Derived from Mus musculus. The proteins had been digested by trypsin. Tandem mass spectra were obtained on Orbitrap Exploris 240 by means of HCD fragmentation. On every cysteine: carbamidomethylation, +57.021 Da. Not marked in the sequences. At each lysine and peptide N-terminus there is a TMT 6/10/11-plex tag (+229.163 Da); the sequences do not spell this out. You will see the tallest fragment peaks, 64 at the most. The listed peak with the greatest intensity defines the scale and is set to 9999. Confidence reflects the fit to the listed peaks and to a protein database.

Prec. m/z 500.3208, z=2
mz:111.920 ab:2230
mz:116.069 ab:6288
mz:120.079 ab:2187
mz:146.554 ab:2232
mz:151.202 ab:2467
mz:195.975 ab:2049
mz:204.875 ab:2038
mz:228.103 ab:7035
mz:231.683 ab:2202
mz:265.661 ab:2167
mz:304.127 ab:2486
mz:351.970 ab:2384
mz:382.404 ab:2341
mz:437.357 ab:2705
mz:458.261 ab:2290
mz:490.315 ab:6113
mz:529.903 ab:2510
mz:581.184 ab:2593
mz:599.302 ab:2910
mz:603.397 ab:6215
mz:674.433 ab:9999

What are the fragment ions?
y1 at 116.069, immonium F at 120.079, b2 at 490.315, b3 at 603.397, b4 at 674.433

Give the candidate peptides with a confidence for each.
  LFLAPLP [0.95]

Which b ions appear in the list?
b2, b3 and b4.

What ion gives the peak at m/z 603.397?
At m/z 603.397 the ion is b3, which denotes the first 3 residues (LFL), charge 1+.